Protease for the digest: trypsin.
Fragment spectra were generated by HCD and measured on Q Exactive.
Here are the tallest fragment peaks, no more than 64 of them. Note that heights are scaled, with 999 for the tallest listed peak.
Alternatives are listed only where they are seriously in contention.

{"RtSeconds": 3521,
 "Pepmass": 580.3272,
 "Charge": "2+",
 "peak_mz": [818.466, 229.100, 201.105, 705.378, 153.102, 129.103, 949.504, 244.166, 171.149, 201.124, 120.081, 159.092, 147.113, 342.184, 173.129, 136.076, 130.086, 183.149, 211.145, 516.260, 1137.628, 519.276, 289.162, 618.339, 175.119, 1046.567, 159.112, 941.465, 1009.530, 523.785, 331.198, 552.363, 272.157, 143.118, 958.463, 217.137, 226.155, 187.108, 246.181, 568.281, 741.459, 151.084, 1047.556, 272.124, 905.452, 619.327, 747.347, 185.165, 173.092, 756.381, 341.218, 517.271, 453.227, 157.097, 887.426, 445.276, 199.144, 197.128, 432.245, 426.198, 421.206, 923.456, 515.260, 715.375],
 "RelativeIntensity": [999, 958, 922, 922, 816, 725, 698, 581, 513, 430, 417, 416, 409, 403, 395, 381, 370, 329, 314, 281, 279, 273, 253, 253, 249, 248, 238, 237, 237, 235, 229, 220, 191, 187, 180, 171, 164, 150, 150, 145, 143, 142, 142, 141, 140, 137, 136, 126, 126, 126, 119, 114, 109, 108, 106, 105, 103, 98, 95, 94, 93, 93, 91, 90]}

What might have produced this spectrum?
IPMISVSTSPK
Certainty: 0.90

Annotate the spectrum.
147.113 y1, 244.166 y2, 331.198 y3, 432.245 y4, 519.276 y5, 618.339 y6, 705.378 y7, 818.466 y8, 949.504 y9, 1046.567 y10, 523.785 y10++, 211.145 b2, 342.184 b3, 129.103 y1-H2O, 130.086 y1-NH3, 226.155 y2-H2O, 183.149 a2